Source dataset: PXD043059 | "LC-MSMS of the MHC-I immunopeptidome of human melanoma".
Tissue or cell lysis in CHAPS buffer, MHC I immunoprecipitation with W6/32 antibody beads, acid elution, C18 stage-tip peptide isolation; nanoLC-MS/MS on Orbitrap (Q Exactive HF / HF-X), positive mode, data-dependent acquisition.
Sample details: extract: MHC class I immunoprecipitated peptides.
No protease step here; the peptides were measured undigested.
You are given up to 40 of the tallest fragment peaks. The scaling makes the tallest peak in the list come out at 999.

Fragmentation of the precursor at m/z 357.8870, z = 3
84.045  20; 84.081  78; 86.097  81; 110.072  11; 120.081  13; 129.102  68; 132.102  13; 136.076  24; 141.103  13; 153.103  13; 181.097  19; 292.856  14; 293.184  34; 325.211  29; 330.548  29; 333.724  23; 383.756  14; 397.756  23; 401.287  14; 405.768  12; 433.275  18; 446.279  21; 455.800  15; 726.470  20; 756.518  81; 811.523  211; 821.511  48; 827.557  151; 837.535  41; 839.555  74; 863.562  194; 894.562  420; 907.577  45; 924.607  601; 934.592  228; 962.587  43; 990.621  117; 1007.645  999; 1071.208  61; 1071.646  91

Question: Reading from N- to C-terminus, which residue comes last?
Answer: Leucine or isoleucine, i.e. L/I.

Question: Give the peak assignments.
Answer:
ion	m/z
y8	924.607
y7	827.557
p	1071.646
y6	756.518
imm. L/I	86.097
imm. K-NH3	84.081
y8-NH3	907.577
b2-CH4SO	181.097
y3	401.287
y1	132.102
y7-NH3²⁺	405.768

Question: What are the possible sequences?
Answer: M[Oxidation]PAAKRLRL 99%

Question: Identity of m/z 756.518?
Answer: m/z 756.518 represents y6, namely the last 6 residues (AKRLRL), charge 1+.